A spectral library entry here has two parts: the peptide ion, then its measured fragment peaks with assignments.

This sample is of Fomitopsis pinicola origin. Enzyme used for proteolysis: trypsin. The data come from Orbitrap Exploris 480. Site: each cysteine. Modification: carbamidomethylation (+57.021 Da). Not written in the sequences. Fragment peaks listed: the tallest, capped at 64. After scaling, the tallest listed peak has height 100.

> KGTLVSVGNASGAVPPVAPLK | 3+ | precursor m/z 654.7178
120.081 (I=7)
129.102 (I=21) y1-H2O
136.076 (I=10)
143.118 (I=10) internal AV-CO
147.113 (I=11) y1
171.114 (I=16) internal AV
175.119 (I=11)
187.109 (I=10) internal VS
226.550 (I=100)
254.150 (I=5)
261.158 (I=6)
270.181 (I=17)
355.070 (I=6)
356.069 (I=5)
357.250 (I=13) y3
361.235 (I=27) y7(2+)
365.219 (I=19) internal AVPP
428.288 (I=8) y4
464.265 (I=7) b10(2+)
490.265 (I=6)
498.777 (I=6) b11-H2O(2+)
499.325 (I=11) b5
527.286 (I=10) b12-H2O(2+)
581.280 (I=5)
624.407 (I=19) y6
721.460 (I=96) y7
820.520 (I=6) y8
856.490 (I=17) b9
939.446 (I=27)
948.574 (I=6) y10
953.471 (I=7)
1038.525 (I=13)
1071.575 (I=9) b12
1073.585 (I=6)
1093.556 (I=6)
1142.607 (I=21) b13
Probability correct: 0.99